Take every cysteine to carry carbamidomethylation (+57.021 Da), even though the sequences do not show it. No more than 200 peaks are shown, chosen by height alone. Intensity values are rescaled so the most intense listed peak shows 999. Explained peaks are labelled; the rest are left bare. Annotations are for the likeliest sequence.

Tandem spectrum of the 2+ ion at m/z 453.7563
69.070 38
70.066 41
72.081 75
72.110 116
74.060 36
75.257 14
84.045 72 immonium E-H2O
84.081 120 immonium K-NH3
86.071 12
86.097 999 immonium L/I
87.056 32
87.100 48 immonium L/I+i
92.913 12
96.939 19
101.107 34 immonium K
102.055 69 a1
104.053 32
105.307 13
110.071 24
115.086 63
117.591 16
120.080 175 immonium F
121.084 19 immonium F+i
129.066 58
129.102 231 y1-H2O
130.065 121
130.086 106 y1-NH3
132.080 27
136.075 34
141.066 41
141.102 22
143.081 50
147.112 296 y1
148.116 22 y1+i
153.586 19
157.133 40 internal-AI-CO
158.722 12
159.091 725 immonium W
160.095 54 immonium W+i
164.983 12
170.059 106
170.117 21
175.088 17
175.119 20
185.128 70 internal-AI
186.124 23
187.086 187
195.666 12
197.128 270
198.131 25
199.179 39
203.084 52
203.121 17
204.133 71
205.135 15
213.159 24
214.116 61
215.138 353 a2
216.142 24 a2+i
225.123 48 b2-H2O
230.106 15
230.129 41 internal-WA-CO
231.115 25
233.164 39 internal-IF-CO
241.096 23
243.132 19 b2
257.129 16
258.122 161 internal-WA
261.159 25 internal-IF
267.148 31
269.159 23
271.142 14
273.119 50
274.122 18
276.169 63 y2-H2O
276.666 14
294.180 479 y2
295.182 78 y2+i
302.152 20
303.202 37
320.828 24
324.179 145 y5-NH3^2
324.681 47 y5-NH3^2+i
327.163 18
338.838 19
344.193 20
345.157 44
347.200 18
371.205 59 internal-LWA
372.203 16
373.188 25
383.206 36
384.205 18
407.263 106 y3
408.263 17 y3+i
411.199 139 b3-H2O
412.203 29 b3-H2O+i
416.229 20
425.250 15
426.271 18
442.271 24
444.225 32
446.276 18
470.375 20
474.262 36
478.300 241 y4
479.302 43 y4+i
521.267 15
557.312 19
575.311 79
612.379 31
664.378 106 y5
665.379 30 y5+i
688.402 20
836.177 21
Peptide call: ELWAIFK (near certain, 99%)
Modified residues: none; Calculated monoisotopic mass: 905.5011 Da; Mass error: -3.4 ppm; Intensity explained: 66%; Cleavages seen: 5 of 6; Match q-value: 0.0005; Source protein: Lipoprotein (NITMOv2_4118, A0A0K2GHS3); Location: 104-110; Protein's organism: Nitrospira moscoviensis; Precursor neutral mass: 905.498 Da
Probable second peptide in the scan: AAAMVLIITGNVGK [z=3] - b2 143.081, y2 204.133, b3 214.116, y3 303.202, b4 345.157, b5 444.225, y5 474.262, b6 557.312, y6 575.311

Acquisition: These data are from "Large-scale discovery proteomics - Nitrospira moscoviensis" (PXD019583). Sampled organism(s): Nitrospira moscoviensis. Conditions of this sample: run type: fraction series; strain: M-1; genome: NZ_CP011801.1; material: cells; medium: NOB mineral salts medium with nitrite; setting: membrane bioreactor, steady state; extract: soluble protein fraction, high pH reversed-phase fractionated; fraction: high pH fraction 8. Digest: trypsin. Recorded on Q Exactive.